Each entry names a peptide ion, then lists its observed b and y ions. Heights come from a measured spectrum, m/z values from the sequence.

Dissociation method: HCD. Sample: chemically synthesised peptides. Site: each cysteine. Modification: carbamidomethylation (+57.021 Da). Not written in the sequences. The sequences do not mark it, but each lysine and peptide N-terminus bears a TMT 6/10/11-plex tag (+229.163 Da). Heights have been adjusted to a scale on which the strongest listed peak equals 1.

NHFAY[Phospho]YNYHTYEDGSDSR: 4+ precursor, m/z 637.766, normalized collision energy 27
241.14[0.02] "b2(2+)",
262.15[0.15] "y2",
314.67[0.05] "b3(2+)",
350.19[0.04] "b4(2+)",
471.71[0.02] "b5(2+)",
481.27[0.08] "b2",
507.22[0.05] "b9(3+)",
521.23[0.04] "y5",
540.90[0.06] "b10(3+)",
583.74[0.01] "y10(2+)",
610.26[0.04] "b7(2+)",
636.26[0.03] "y6",
638.27[1.00] "b12(3+)",
676.61[0.04] "b13(3+)",
689.93[0.04] "y16(3+)",
691.79[0.02] "b8(2+)",
695.62[0.01] "b14(3+)",
760.32[0.01] "b9(2+)",
762.97[0.07] "b16(3+)",
765.30[0.04] "y7",
803.82[0.01] "y13(2+)",
925.34[0.03] "y14(2+)",
928.36[0.03] "y8",
960.86[0.04] "y15(2+)",
1029.41[0.02] "y9"

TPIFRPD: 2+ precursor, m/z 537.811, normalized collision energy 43
231.10[1.00] "y2",
331.22[0.98] "b1",
372.71[0.01] "y6(2+)",
387.20[0.07] "y3",
422.77[0.17] "b5(2+)",
428.27[0.05] "b2",
471.29[0.04] "b6(2+)",
534.27[0.13] "y4",
541.35[0.72] "b3",
647.35[0.10] "y5",
688.42[0.22] "b4",
744.40[0.65] "y6"

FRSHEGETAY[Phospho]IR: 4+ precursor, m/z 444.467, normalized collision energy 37
175.12[0.55] "y1",
253.15[0.02] "b4(3+)",
267.17[0.03] "b2(2+)",
288.20[0.38] "y2",
296.16[0.08] "b5(3+)",
301.64[0.04] "y4(2+)",
310.69[0.06] "b3(2+)",
315.17[0.24] "b6(3+)",
358.18[0.05] "b7(3+)",
379.22[0.58] "b4(2+)",
443.74[0.32] "b5(2+)",
445.19[0.04] "y7(2+)",
472.25[0.49] "b6(2+)",
531.23[1.00] "y3",
536.77[0.79] "b7(2+)",
587.30[0.13] "b8(2+)",
602.27[0.65] "y4",
620.37[0.03] "b3",
622.81[0.04] "b9(2+)",
703.32[0.18] "y5"

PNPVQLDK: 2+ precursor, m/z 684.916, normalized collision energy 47
327.22[0.05] "b1",
376.28[1.00] "y1",
441.27[0.89] "b2",
491.30[0.22] "y2",
538.32[0.18] "b3",
604.39[0.15] "y3",
637.39[0.17] "b4",
732.45[0.12] "y4",
765.45[0.12] "b5",
831.51[0.03] "y5",
928.57[0.10] "y6",
993.56[0.03] "b7"

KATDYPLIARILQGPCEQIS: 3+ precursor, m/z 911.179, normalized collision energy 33
106.05[0.04] "y1",
219.13[0.11] "y2",
294.22[0.05] "b1(2+)",
380.26[0.03] "b3(2+)",
437.77[1.00] "b4(2+)",
519.31[0.27] "b5(2+)",
567.83[0.14] "b6(2+)",
587.43[0.06] "b1",
624.37[0.27] "b7(2+)",
680.92[0.10] "b8(2+)",
716.43[0.08] "b9(2+)",
733.32[0.03] "y6",
790.34[0.04] "y7",
794.48[0.23] "b10(2+)",
851.03[0.10] "b11(2+)",
874.54[0.28] "b4",
907.57[0.42] "b12(2+)",
971.60[0.72] "b13(2+)",
1000.11[0.27] "b14(2+)",
1037.60[0.08] "b5",
1128.65[0.14] "b16(2+)",
1193.17[0.43] "b17(2+)",
1257.20[0.43] "b18(2+)",
1371.70[0.03] "y12",
1484.79[0.03] "y13"

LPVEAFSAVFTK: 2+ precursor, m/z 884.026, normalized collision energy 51
343.25[1.00] "b1",
376.28[0.33] "y1",
440.31[0.17] "b2",
477.32[0.24] "y2",
539.38[0.14] "b3",
624.39[0.17] "y3",
668.42[0.28] "b4",
723.46[0.03] "y4",
739.46[0.13] "b5",
794.50[0.02] "y5",
881.53[0.02] "y6",
886.52[0.04] "b6",
973.56[0.03] "b7"

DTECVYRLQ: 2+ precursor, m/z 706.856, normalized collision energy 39
147.08[0.51] "y1",
260.16[0.31] "y2",
345.20[0.69] "b1",
416.26[0.08] "y3",
446.24[0.21] "b2",
575.29[0.68] "b3",
577.28[0.64] "b7(2+)",
579.32[0.13] "y4",
633.82[0.07] "b8(2+)",
678.39[0.11] "y5",
735.32[1.00] "b4",
834.39[0.59] "b5",
838.42[0.23] "y6",
967.47[0.10] "y7",
997.45[0.18] "b6",
1068.51[0.45] "y8"

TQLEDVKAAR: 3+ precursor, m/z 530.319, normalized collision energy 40
175.12[0.96] "y1",
246.16[0.04] "y2",
317.19[0.05] "y3",
331.22[0.13] "b1",
337.73[0.03] "y4(2+)",
387.26[1.00] "y5(2+)",
444.78[0.17] "y6(2+)",
459.28[0.34] "b2",
509.30[0.05] "y7(2+)",
565.84[0.11] "y8(2+)",
572.36[0.26] "b3",
629.87[0.13] "y9(2+)",
636.88[0.30] "b7(2+)",
672.40[0.25] "b8(2+)",
674.45[0.03] "y4",
701.40[0.13] "b4",
707.92[0.26] "b9(2+)",
773.52[0.02] "y5",
816.43[0.48] "b5",
888.55[0.04] "y6",
915.50[0.03] "b6",
1017.59[0.05] "y7",
1130.67[0.03] "y8"

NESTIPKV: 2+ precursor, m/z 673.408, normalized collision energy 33
344.21[0.16] "b1",
473.26[0.27] "b2",
475.34[0.03] "y2",
560.29[0.11] "b3",
572.40[1.00] "y3",
614.87[0.35] "b7(2+)",
661.34[0.31] "b4",
685.48[0.11] "y4",
774.42[0.62] "b5",
786.53[0.07] "y5",
873.56[0.20] "y6",
1002.60[0.06] "y7"

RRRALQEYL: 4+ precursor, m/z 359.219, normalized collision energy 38
132.10[0.52] "y1",
193.64[0.04] "b1(2+)",
233.50[0.10] "b3(3+)",
257.18[0.13] "b4(3+)",
271.69[0.04] "b2(2+)",
294.87[0.38] "b5(3+)",
337.56[1.00] "b6(3+)",
349.74[0.11] "b3(2+)",
380.57[0.57] "b7(3+)",
385.26[0.09] "b4(2+)",
386.27[0.05] "b1",
434.92[0.02] "b8(3+)",
441.80[0.31] "b5(2+)",
505.83[0.34] "b6(2+)",
542.37[0.02] "b2",
570.35[0.15] "b7(2+)"